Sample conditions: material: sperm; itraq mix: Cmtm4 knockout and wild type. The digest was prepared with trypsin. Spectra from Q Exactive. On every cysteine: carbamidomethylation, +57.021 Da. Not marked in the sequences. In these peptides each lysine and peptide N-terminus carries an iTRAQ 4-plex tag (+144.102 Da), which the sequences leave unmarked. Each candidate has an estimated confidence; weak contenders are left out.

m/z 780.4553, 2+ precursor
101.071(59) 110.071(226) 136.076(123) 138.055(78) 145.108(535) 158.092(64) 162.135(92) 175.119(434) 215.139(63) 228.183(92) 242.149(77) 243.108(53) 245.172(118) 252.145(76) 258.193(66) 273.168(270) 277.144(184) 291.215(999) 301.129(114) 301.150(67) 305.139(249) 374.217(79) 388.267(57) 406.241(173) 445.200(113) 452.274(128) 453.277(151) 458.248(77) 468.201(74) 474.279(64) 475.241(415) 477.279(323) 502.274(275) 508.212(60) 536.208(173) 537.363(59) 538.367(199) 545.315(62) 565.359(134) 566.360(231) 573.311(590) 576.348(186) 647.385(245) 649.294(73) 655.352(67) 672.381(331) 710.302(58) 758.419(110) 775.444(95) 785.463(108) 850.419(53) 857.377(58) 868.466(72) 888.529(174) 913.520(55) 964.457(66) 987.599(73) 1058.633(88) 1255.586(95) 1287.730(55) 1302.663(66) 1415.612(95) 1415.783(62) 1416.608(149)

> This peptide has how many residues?
Number of residues: 12.

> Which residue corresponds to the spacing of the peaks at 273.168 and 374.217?
The separation is 101.049, consistent with threonine (T) at residue mass 101.048.

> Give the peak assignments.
{"imm. Q": 101.071, "whole tag": 145.108, "int LQ": 242.149, "a1": 245.172, "b1": 273.168, "y1": 291.215, "int TQA": 301.150, "b2": 374.217, "y2": 406.241, "a3": 474.279, "y3": 477.279, "b3": 502.274, "a4": 545.315, "b4": 573.311, "y4": 576.348, "y5": 647.385, "b5-NH3": 655.352, "b5": 672.381, "y6-NH3": 758.419, "y6": 775.444, "b6": 785.463, "y7": 888.529, "b7": 913.520, "y8": 987.599, "y9": 1058.633, "y11": 1287.730}

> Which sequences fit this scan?
QTQAVLQAVADK
Match probability: 99%
Could also be: nothing close

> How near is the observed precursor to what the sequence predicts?
Taking 780.4534 as the calculated m/z, the error equals +2.4 ppm.

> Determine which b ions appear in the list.
b1, b2, b3, b4, b5, b6 and b7.